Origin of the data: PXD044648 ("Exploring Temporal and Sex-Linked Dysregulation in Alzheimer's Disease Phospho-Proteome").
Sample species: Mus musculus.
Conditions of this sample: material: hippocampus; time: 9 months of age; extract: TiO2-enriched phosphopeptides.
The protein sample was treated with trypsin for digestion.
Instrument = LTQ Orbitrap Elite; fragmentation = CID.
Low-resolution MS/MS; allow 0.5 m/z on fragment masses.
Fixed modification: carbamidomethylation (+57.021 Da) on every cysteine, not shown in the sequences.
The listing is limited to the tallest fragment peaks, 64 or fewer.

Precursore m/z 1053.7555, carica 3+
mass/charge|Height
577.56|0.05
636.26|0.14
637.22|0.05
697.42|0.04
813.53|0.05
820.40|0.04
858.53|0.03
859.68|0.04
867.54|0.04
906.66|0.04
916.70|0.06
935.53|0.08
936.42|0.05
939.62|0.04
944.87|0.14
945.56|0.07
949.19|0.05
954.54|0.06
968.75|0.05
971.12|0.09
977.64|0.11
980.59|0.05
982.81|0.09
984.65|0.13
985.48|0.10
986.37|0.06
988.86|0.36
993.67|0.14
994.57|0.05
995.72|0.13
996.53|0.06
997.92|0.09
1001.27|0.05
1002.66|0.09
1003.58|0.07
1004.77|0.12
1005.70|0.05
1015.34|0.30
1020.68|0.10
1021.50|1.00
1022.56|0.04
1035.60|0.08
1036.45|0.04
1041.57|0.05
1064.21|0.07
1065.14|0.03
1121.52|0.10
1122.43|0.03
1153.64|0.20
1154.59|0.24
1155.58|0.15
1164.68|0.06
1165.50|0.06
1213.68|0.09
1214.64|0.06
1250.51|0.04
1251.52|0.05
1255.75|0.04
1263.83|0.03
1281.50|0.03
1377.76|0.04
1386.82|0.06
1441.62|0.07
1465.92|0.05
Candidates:
1. ASAPEKLS[+79.9663]DGEYIS[+79.9663]DGEEGEDAITGDTDK (moderate, 70%)
2. AS[+79.9663]APEKLSDGEYIS[+79.9663]DGEEGEDAITGDTDK (very weak, 25%)
Positional isomers that this scan does not fully resolve.
Protein: 480-kDa ankyrinG (Ank3, W6PPR4); Species: Mus musculus; Precursor neutral mass: 3158.245 Da
Fragment matches, assuming the first:
636.26 y6
637.22 y6 iso1
697.42 b7
813.53 b15-98^2
820.40 y8
867.54 y17-98^2
906.66 b17-98^2
935.53 y9
936.42 y9 iso1
971.12 b18-98^2
977.64 y26^3
988.86 y18-18^2
997.92 y18^2
1021.50 p-98^3
1064.21 b20-98^2
1121.52 y11
1122.43 y11 iso1
1213.68 b23-98^2
1250.51 y12
1441.62 b13